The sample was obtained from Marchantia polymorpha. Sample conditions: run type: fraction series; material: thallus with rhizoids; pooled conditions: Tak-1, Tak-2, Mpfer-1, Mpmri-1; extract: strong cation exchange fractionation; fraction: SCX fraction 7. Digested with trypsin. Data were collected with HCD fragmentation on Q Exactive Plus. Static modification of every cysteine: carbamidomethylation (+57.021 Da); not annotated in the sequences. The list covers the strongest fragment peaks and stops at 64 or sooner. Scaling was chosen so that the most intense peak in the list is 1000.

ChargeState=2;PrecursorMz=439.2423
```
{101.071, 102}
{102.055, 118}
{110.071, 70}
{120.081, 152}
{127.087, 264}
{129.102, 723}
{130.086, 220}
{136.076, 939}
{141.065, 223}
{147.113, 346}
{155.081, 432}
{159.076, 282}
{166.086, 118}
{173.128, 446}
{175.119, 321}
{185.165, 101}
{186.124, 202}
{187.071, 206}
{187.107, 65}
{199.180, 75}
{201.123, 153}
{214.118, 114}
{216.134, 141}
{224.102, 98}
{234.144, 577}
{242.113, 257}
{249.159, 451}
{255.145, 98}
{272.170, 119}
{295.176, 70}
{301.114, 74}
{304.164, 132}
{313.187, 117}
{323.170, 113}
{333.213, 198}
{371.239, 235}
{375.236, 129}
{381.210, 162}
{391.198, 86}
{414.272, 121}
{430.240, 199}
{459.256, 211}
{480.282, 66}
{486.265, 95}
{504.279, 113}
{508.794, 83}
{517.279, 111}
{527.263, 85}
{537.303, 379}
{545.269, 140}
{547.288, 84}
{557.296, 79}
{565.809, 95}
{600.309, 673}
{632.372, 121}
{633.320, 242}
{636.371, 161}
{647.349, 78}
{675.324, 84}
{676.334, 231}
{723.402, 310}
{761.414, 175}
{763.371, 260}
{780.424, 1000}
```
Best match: PGSVGFVSK [0.99]
PTMs: none | Molecular formula: C40H64N10O12 | Monoisotopic mass: 876.4705 Da | Precursor error: -0.5 ppm | Intensity explained: 45% | Bond coverage: 8 of 8 | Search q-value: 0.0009 | Neutral mass: 876.470 Da | Stretches of unproven order: none
Assigned peaks:
147.113 → y1
234.144 → y2
333.213 → y3
480.282 → y4
537.303 → y5
636.371 → y6
723.402 → y7
780.424 → y8
155.081 → b2
242.113 → b3
545.269 → b6
129.102 → y1-H2O
130.086 → y1-NH3
216.134 → y2-H2O
224.102 → b3-H2O
323.170 → b4-H2O
527.263 → b6-H2O
127.087 → a2
214.118 → a3
517.279 → a6
430.240 → prec-H2O++
304.164 → VGF internal
391.198 → SVGF internal
120.081 → Imm-F